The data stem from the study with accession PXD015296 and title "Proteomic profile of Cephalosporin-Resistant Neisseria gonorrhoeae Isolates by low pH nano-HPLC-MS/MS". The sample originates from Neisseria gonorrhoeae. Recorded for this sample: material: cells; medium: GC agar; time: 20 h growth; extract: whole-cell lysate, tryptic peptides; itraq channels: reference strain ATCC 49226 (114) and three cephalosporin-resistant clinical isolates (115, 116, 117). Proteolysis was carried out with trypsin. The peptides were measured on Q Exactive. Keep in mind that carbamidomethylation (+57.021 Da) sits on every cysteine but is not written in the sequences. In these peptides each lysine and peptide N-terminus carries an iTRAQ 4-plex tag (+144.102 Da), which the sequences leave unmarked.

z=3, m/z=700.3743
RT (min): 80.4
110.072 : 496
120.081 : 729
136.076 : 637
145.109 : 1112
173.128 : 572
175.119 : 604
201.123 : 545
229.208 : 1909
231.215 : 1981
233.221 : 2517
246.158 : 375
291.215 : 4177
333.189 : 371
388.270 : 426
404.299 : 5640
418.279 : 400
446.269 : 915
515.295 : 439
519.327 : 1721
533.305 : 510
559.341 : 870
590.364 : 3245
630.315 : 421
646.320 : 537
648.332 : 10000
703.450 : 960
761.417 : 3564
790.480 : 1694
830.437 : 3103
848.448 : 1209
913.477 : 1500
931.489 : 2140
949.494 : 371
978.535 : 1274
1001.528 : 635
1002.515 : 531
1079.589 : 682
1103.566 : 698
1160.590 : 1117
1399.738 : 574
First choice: TSLSDISTATGMSIADIK, probability 0.99
Modifications: only the fixed ones; Molecular formula: C83[13C]6H155N21[15N]2O32S; Precursor error: -2.9 ppm; Share of listed intensity explained: 78%; Precursor neutral mass: 2098.101 Da
Annotated peaks:
110.072 : 496 = n/a
120.081 : 729 = n/a
136.076 : 637 = n/a
145.109 : 1112 = tag ion
173.128 : 572 = int SL-CO
175.119 : 604 = n/a
201.123 : 545 = int SL
229.208 : 1909 = n/a
231.215 : 1981 = n/a
233.221 : 2517 = n/a
246.158 : 375 = b1
291.215 : 4177 = y1
333.189 : 371 = b2
388.270 : 426 = n/a
404.299 : 5640 = y2
418.279 : 400 = a3
446.269 : 915 = b3
515.295 : 439 = b4-H2O
519.327 : 1721 = y3
533.305 : 510 = b4
559.341 : 870 = n/a
590.364 : 3245 = y4
630.315 : 421 = b5-H2O
646.320 : 537 = n/a
648.332 : 10000 = b5
703.450 : 960 = y5
761.417 : 3564 = b6
790.480 : 1694 = y6
830.437 : 3103 = b7-H2O
848.448 : 1209 = b7
913.477 : 1500 = n/a
931.489 : 2140 = b8-H2O
949.494 : 371 = b8
978.535 : 1274 = y8
1001.528 : 635 = n/a
1002.515 : 531 = b9-H2O
1079.589 : 682 = y9
1103.566 : 698 = b10-H2O
1160.590 : 1117 = b11-H2O
1399.738 : 574 = n/a